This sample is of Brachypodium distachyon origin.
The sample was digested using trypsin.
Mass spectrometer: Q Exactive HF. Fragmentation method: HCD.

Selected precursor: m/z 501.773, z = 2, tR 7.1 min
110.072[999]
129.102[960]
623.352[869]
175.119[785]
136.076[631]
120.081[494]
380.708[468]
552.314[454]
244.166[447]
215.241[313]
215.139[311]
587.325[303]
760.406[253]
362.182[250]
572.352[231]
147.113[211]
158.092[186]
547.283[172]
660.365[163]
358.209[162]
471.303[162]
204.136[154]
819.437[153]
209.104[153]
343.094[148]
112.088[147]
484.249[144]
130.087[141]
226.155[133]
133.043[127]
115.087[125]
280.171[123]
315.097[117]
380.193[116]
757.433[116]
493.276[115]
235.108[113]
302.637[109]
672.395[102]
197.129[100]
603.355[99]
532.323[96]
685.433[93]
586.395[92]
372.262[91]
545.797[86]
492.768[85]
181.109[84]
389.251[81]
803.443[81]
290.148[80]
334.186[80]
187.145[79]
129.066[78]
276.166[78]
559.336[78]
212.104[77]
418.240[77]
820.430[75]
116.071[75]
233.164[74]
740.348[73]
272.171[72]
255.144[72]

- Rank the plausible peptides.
  EIHAYLTR
Chance of being right: 99%
Lower-ranked matches: -

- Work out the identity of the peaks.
  - immonium H, 110.072
- immonium R-17, 112.088
- immonium Y, 136.076
- y1-17, 158.092
- y1, 175.119
- internal-HA-28, 181.109
- internal-HA, 209.104
- a2, 215.139
- internal-AY, 235.108
- y2, 276.166
- b3-18, 362.182
- b3, 380.193
- y6^2+, 380.708
- y3, 389.251
- p-18^2+, 492.768
- y4, 552.314
- y5, 623.352
- y6, 760.406

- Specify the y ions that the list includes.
  y1, y2, y3, y4, y5 and y6.

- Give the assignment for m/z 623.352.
  mz=623.352; ion=y5; description=the last 5 residues (AYLTR), charge 1+

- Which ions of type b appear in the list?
  b3.

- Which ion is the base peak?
  m/z: 110.072 | Ion: immonium H | Description: the immonium ion of histidine